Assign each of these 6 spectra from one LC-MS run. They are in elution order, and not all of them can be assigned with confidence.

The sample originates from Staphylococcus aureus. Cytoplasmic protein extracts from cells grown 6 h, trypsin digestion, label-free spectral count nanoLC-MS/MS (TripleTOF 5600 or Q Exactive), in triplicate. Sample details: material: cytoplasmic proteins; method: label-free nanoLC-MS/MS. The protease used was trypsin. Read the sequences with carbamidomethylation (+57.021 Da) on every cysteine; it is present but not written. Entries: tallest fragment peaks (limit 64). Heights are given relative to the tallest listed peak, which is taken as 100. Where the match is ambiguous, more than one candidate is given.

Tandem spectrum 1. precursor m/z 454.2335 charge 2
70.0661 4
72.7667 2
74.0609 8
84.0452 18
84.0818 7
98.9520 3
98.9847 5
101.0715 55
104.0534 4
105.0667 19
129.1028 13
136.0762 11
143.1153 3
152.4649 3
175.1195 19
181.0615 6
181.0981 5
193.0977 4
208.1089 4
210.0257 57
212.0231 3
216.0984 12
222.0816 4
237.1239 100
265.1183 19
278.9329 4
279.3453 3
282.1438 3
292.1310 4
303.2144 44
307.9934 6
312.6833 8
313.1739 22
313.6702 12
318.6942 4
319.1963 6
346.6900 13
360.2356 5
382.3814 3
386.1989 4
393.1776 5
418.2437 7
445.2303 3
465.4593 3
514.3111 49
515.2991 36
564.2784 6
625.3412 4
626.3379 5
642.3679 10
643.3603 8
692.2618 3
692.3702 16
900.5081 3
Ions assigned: 175.1195 y1 +R, 303.2144 y2 +K, 418.2437 y3 +N(deam), 515.2991 y4 +P, 643.3603 y5 +Q, 265.1183 b2 +TY, 393.1776 b3 +Q, 626.3379 y5-NH3, 313.6702 y5-NH3++, 74.0609 a1, 237.1239 a2, 445.2303 p-H2O++, 292.1310 internal-YQ, 70.0661 Imm-P, 84.0452 Imm-Q-NH3, 84.0818 Imm-K-NH3, 101.0715 Imm-Q, 136.0762 Imm-Y
Interpretation: TYQPN(deam)KR (prob. 0.99)
Elemental formula: C39H62N12O13; Calculated monoisotopic mass: 906.4559 Da; Bonds covered: 5 of 6; Source protein: Large ribosomal subunit protein bL34 (rpmH, P66252); Protein positions: 5-11; Protein's organism: Staphylococcus aureus; Order not shown by the fragments: T1-Y2

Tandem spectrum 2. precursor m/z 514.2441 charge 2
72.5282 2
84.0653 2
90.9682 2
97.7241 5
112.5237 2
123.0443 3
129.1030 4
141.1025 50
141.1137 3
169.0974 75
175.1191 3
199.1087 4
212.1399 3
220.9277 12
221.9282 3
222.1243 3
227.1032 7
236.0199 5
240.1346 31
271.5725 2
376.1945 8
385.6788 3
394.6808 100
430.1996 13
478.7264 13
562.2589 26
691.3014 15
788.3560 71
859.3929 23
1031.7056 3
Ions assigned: 175.1191 y1 +R, 376.1945 y4 +GGS, 562.2589 y6 +GE, 691.3014 y7 +E, 788.3560 y8 +P, 394.6808 y8++, 859.3929 y9 +A, 430.1996 y9++, 478.7264 y10++ +P, 169.0974 b2 +AP, 240.1346 b3 +A, 385.6788 y8-H2O++, 222.1243 b3-H2O, 141.1025 a2, 212.1399 a3, 199.1087 internal-PE-CO, 227.1032 internal-PE
Interpretation: APAPEGEGGSR (prob. 0.99)
Elemental formula: C41H66N14O17; Calculated monoisotopic mass: 1026.4730 Da; Bonds covered: 7 of 10; Order not shown by the fragments: G6-E7, G8-S10

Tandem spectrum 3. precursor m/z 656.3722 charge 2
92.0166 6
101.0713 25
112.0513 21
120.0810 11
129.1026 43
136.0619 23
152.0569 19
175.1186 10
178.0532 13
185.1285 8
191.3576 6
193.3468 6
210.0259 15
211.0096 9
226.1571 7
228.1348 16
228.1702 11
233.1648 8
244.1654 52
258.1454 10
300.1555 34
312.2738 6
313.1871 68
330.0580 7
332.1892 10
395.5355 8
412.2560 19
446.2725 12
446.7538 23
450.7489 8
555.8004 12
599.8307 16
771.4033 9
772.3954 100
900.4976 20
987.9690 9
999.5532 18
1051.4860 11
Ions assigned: 175.1186 y1 +R, 446.2725 y4 +TGI, 772.3954 y7 +PNN(deam), 900.4976 y8 +K, 450.7489 y8++, 999.5532 y9 +V, 599.8307 y11++ +AQ, 185.1285 b2 +IA, 313.1871 b3 +Q, 412.2560 b4 +V, 555.8004 y10-NH3++, 226.1571 internal-KP, 228.1348 internal-QV, 228.1702 internal-VK, 101.0713 Imm-Q
Interpretation: IAQVKPNN(deam)TGIR (prob. 0.80); else IAQVKPN(deam)NTGIR (prob. 0.15)
The site of the modification is ambiguous.

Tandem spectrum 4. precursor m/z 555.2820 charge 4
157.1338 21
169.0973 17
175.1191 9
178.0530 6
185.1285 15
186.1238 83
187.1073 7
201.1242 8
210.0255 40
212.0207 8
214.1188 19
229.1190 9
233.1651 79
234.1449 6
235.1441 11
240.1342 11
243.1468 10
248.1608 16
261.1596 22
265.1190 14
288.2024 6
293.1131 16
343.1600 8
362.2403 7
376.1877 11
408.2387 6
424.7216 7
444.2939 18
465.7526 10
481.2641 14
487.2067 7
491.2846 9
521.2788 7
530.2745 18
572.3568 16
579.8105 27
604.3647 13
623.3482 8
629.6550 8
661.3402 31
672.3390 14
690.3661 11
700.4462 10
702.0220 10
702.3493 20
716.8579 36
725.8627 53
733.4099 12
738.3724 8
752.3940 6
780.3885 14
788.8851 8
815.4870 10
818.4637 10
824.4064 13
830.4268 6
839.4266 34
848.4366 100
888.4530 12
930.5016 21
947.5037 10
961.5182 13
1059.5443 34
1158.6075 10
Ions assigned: 248.1608 y2 +TK, 690.3661 y6, 818.4637 y7 +K, 947.5037 y8 +E, 738.3724 y13++, 788.8851 y14++ +T, 824.4064 y15++ +A, 888.4530 y16++ +K, 702.0220 y19+++ +AEQ, 185.1285 b2 +LA, 672.3390 y12-NH3++, 623.3482 b6-H2O, 839.4266 b8-H2O, 157.1338 a2
Interpretation: LAEQKATDAENVEKEEAITK with an M+1 precursor (prob. 0.60); else LAEQ(deam)KATDAENVEKEEAITK (prob. 0.25); else something else (prob. 0.15)
The extra dalton could be deamidation or an isotope peak.
Source protein: Trigger factor (tig, P66934); Protein positions: 276-295; Protein's organism: Staphylococcus aureus

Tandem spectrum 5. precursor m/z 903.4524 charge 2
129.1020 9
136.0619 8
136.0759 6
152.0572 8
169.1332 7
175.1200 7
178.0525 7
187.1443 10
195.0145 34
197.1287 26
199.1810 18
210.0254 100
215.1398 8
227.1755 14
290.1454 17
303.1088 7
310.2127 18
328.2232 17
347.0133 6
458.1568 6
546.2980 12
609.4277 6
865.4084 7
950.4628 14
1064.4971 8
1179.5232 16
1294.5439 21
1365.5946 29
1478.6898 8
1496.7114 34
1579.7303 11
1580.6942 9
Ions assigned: 175.1200 y1 +R, 546.2980 y5, 950.4628 y8 +CMI, 1064.4971 y9 +N, 1179.5232 y10 +N(deam), 1294.5439 y11 +D, 1365.5946 y12 +A, 1478.6898 y13 +I, 1579.7303 y14 +T, 227.1755 b2 +LI, 328.2232 b3 +T, 310.2127 b3-H2O, 199.1810 a2
Interpretation: LITIADN(deam)NCMISNAVR (prob. 0.90); else LITIADNN(deam)CMISNAVR (prob. 0.05)
The site of the modification is ambiguous.
Elemental formula: C74H128N22O26S2; Calculated monoisotopic mass: 1804.8812 Da; Bonds covered: 9 of 15; Order not shown by the fragments: C9-I11, S12-V15

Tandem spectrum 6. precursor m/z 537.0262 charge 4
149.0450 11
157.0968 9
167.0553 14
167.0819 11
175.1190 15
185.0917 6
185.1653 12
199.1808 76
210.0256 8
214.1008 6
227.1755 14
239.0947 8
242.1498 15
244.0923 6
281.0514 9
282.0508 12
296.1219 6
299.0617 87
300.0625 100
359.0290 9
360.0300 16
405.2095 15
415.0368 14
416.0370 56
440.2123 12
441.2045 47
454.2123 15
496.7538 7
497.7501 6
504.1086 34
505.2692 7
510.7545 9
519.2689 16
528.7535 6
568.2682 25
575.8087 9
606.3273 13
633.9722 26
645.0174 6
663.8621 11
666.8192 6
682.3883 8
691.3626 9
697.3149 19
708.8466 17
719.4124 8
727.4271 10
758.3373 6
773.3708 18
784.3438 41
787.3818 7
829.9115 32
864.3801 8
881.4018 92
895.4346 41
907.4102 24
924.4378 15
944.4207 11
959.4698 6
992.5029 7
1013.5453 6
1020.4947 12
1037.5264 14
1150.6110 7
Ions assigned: 175.1190 y1 +R, 405.2095 y3 +TE, 568.2682 y4 +Y, 697.3149 y5 +E, 784.3438 y6 +S, 881.4018 y7 +P, 441.2045 y7++, 497.7501 y8++ +I, 708.8466 y11++ +ERH, 773.3708 y12++ +E, 829.9115 y13++ +L, 895.4346 y14++ +M, 959.4698 y15++ +Q, 227.1755 b2 +II, 1013.5453 b8, 1150.6110 b9 +H, 575.8087 b9++, 864.3801 y7-NH3, 199.1808 a2, 157.0968 internal-PS-CO, 167.0819 internal-PS-H2O, 185.0917 internal-PS, 242.1498 internal-IQ
Interpretation: IIQMLEERHIPSEYTER with an M+1 precursor (prob. 0.99)
Elemental formula: C93H150N26O30S; Calculated monoisotopic mass: 2143.0732 Da; Bonds covered: 13 of 16; Source protein: Global transcriptional regulator CodY (codY, P63843); Protein positions: 62-78; Protein's organism: Staphylococcus aureus; Order not shown by the fragments: E7-R8, T15-E16